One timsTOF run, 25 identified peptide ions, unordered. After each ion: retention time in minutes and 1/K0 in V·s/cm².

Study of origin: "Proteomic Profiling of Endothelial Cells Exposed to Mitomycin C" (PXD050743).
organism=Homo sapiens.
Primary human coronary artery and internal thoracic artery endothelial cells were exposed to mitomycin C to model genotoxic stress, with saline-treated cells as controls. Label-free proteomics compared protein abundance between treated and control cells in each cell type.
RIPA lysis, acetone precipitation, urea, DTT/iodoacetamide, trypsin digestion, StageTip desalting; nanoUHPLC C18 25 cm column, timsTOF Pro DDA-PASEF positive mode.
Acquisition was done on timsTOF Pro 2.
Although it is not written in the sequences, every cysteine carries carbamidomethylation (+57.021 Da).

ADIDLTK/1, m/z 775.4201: 10.0 min, 1/K0 1.015
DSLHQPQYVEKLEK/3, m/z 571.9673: 17.8 min, 1/K0 0.846
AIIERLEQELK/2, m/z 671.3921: 37.1 min, 1/K0 0.997
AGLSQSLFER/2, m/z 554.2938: 29.0 min, 1/K0 0.855
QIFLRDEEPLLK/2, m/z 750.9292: 34.6 min, 1/K0 1.042
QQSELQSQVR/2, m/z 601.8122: 9.3 min, 1/K0 0.893
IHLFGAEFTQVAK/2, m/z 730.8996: 39.0 min, 1/K0 1.025
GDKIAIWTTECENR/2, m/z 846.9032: 23.9 min, 1/K0 1.047
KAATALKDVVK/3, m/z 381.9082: 10.0 min, 1/K0 0.712
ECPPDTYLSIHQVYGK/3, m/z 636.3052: 30.3 min, 1/K0 0.902
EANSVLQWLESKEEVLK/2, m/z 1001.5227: 55.6 min, 1/K0 1.239
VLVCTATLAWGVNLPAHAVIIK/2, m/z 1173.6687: 57.0 min, 1/K0 1.418
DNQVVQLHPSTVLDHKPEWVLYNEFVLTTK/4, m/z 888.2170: 55.2 min, 1/K0 0.980
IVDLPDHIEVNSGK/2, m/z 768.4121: 28.6 min, 1/K0 1.058
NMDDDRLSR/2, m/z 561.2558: 7.8 min, 1/K0 0.867
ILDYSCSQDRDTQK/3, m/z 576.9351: 11.2 min, 1/K0 0.822
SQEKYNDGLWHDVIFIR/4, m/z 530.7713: 46.9 min, 1/K0 0.852
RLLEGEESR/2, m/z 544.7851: 14.7 min, 1/K0 0.879
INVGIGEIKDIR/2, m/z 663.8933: 32.2 min, 1/K0 0.995
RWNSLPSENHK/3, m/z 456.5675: 9.7 min, 1/K0 0.761
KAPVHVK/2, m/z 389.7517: 2.7 min, 1/K0 0.739
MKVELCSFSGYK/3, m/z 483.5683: 28.5 min, 1/K0 0.784
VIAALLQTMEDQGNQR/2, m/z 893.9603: 44.8 min, 1/K0 1.139
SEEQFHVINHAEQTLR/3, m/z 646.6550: 20.5 min, 1/K0 0.884
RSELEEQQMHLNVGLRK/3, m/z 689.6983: 20.5 min, 1/K0 0.918